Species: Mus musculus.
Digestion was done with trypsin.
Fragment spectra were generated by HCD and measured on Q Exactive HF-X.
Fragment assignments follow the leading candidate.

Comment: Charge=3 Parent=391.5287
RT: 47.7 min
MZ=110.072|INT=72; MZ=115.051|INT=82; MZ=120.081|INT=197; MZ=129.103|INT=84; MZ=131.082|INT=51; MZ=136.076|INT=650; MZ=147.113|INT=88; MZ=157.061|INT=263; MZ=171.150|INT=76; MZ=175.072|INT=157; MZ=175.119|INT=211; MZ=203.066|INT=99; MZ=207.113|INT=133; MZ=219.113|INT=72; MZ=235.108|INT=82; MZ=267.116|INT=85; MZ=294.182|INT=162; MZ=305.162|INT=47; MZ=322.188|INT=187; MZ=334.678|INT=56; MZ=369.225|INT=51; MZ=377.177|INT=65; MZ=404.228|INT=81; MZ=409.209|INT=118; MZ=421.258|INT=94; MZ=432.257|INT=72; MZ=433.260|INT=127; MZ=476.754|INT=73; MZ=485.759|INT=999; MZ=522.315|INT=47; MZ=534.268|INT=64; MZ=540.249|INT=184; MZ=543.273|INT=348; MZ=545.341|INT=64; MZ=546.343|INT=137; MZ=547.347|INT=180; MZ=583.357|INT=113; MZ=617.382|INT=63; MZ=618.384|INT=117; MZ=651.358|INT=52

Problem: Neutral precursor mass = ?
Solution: From (m/z − 1.00728) × 3 we get 1171.564 Da.

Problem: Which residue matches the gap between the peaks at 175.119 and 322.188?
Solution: Spacing 147.069 -> phenylalanine (F), residue mass 147.068.

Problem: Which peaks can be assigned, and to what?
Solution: 120.08 -> imm F; 136.08 -> imm Y; 175.07 -> a2; 175.12 -> y1; 203.07 -> b2; 305.16 -> y2-NH3; 322.19 -> y2; 404.23 -> y6++; 421.26 -> y3; 476.75 -> y7-H2O++; 485.76 -> y7++; 534.27 -> y8-H2O++; 543.27 -> y8++

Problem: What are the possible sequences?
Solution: {"SDYRETVFR": "confident, 99%"}

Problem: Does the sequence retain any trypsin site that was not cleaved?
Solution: Cleavage did not occur after R4; the total is 1.

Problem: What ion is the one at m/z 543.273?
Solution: The peak at m/z 543.273 belongs to y8++, i.e. the last 8 residues (DYRETVFR), charge 2+.